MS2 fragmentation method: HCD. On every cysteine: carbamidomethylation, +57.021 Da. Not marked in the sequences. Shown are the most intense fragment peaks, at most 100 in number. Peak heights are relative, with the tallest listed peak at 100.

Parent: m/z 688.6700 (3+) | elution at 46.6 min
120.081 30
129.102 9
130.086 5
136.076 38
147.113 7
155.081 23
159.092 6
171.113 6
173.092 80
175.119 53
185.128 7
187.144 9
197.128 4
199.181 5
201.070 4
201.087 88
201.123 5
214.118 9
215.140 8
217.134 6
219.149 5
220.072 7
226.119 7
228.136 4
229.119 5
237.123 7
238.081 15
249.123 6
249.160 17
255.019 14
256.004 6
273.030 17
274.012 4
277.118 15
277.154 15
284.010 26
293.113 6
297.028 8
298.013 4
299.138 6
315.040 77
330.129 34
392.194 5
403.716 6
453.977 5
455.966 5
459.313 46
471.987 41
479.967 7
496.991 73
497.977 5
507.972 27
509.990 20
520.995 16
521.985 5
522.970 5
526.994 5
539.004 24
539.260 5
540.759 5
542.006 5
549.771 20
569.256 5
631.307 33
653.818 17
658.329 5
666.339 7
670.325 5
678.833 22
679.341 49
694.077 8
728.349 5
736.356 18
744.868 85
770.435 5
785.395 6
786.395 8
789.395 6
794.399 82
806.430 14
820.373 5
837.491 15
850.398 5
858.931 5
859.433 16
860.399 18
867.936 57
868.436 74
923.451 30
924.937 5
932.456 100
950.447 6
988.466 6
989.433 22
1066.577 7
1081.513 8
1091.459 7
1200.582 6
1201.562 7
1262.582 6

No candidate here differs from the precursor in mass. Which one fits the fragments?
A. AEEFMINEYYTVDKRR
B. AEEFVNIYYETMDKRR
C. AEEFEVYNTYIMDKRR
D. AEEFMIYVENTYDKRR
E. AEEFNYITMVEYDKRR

B, namely AEEFVNIYYETMDKRR.

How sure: firm
Assigned peaks:
120.081 imm. F
136.076 imm. Y
173.092 a2
175.119 y1
201.087 b2
214.118 internal VN
228.136 internal NI
249.123 internal EF-CO
249.160 internal IY-CO
277.118 internal EF
277.154 internal IY
293.113 internal YE
330.129 b3
403.716 y6++
459.313 y3
549.771 y8++
569.256 internal IYYE
631.307 y9++
678.833 y10-H2O++
736.356 y11-NH3++
744.868 y11++
794.399 y12++
806.430 y6
858.931 y13-H2O++
867.936 y13++
868.436 y13++ iso1
923.451 y14-H2O++
932.456 y14++
988.466 y15-NH3++
1081.513 y8-NH3